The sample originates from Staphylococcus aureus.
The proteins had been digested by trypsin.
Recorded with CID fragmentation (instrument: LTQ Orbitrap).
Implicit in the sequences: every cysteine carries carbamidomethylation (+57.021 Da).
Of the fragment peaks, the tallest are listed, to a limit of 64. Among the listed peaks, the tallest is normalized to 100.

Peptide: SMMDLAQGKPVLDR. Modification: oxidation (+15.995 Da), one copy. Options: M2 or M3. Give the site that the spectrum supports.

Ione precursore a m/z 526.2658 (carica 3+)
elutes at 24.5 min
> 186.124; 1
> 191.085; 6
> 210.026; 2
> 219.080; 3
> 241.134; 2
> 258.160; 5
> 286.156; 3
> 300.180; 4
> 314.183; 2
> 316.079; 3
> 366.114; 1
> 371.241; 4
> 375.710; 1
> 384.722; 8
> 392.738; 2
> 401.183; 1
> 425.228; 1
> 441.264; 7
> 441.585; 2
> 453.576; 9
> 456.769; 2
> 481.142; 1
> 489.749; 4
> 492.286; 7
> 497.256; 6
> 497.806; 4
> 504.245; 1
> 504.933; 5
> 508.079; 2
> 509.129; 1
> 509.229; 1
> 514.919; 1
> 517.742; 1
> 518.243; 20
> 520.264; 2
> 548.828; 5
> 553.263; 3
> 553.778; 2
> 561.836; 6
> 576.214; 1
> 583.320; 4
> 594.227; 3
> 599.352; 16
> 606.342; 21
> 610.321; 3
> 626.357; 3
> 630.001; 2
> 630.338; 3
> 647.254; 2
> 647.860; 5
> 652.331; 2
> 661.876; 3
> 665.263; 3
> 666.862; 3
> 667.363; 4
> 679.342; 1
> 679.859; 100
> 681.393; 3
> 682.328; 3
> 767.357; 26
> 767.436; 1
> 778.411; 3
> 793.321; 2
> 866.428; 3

For b2+ at 219.080 and y12++ at 679.859, M3 gives a match and placement on M2 gives none. The modification is on M3: SMM(+15.99)DLAQGKPVLDR.

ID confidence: 99%
Assignments:
| m/z | ion |
|---|---|
| 599.352 | y5+ |
| 300.180 | y5++ |
| 392.738 | y7++ |
| 456.769 | y8++ |
| 492.286 | y9++ |
| 548.828 | y10++ |
| 606.342 | y11++ |
| 679.859 | y12++ |
| 453.576 | y12+++ |
| 497.256 | y13+++ |
| 219.080 | b2+ |
| 366.114 | b3+ |
| 481.142 | b4+ |
| 594.227 | b5+ |
| 665.263 | b6+ |
| 793.321 | b7+ |
| 767.436 | y7-NH3+ |
| 647.860 | y12-CH4SO++ |
| 576.214 | b5-H2O+ |
| 647.254 | b6-H2O+ |
| 191.085 | a2+ |
| 504.933 | p-CH4SO+++ |
| 520.264 | p-H2O+++ |
| 186.124 | internal GK |
| 314.183 | internal QGK |